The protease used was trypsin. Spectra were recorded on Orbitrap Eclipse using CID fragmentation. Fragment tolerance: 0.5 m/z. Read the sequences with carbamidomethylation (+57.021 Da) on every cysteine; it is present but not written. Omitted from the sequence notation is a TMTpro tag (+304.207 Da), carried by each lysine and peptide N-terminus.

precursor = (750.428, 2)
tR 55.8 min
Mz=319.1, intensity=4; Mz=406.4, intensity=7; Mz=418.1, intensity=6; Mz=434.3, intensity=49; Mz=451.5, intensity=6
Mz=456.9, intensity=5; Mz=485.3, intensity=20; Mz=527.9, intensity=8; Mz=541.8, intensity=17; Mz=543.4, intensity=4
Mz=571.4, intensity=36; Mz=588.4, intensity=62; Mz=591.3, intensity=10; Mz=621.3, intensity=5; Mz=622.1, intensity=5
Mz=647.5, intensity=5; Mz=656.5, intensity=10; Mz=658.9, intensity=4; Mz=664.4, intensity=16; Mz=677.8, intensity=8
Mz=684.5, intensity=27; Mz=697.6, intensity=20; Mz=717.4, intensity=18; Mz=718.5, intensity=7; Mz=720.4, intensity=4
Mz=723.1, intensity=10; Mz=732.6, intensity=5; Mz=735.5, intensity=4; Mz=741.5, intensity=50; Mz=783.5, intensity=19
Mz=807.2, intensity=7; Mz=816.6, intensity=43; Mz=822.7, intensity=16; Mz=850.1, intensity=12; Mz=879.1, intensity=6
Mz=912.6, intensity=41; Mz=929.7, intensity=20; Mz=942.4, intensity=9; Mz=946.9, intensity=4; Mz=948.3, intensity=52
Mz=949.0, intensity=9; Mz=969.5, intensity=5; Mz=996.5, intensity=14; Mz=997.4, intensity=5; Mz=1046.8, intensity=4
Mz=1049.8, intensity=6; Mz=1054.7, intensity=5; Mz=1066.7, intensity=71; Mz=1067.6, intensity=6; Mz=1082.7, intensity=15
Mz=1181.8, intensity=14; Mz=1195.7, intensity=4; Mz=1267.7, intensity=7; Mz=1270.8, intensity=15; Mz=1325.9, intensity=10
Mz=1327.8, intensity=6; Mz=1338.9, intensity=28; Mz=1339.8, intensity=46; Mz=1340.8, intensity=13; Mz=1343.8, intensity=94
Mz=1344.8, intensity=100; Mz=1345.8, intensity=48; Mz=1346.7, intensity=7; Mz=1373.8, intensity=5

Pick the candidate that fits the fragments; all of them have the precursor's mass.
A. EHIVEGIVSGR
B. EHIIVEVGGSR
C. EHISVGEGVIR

Choice A, EHIVEGIVSGR.

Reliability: 99%
Fragment matches: 1066.7 -> y10 | 588.4 -> y6 | 741.5 -> parent-H2O++ | 434.3 -> b1 | 816.6 -> y8 | 912.6 -> b5 | 571.4 -> b2 | 684.5 -> b3 | 929.7 -> y9 | 485.3 -> b6++ | 783.5 -> b4 | 717.4 -> y7 | 1082.7 -> b7 | 1181.8 -> b8 | 1325.9 -> b10 | 656.5 -> a3 | 591.3 -> b8++ | 406.4 -> a1 | 718.5 -> y7 M+1 | 1067.6 -> y10 M+1 | 1054.7 -> a7 | 969.5 -> b6 | 543.4 -> a2 | 319.1 -> y3